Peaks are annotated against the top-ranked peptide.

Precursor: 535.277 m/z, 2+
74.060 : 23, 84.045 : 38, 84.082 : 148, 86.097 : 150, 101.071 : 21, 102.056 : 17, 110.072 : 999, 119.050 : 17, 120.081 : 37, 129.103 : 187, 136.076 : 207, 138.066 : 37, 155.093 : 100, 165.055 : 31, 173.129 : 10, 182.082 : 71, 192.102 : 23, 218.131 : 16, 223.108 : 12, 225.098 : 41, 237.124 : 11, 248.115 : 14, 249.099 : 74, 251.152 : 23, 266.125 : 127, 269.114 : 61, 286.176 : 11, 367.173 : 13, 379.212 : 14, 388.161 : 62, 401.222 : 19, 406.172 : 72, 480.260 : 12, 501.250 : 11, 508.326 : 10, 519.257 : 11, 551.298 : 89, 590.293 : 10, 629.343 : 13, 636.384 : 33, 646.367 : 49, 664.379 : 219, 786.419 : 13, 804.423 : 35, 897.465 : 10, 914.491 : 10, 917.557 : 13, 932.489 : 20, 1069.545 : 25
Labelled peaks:
ion	m/z
imm T	74.060
imm Q-NH3	84.045
imm L/I	86.097
imm Q	101.071
imm H	110.072
imm Y	136.076
y1	182.082
internal-HS	225.098
b2-H2O	248.115
b2-NH3	249.099
internal-LH	251.152
b2	266.125
y2	269.114
internal-TLA	286.176
b3	367.173
y3-H2O	388.161
b7²⁺	401.222
y3	406.172
b4	480.260
y4-H2O	501.250
y4	519.257
b5	551.298
y5	590.293
a6	636.384
b6-H2O	646.367
b6	664.379
y7-H2O	786.419
y7	804.423
y8	932.489
precursor	1069.545
Candidate: HQTLALHSY
Reliability: 0.99
Mods: none | Monoisotopic mass: 1068.5352 Da | Backbone bonds with an ion: 8 of 8 | Protein match: Ectopic P granules protein 5 homolog (EPG5, Q9HCE0) | Residues: 376-384 | Protein's organism: Homo sapiens | Neutral mass: 1068.539 Da | Residues whose order the peaks leave open: none

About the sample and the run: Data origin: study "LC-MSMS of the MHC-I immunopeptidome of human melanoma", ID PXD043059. The biological source of the sample is Homo sapiens. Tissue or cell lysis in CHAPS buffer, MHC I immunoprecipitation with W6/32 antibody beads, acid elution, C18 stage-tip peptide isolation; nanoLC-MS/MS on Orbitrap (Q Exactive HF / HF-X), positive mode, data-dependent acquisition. No protease step here; the peptides were measured undigested.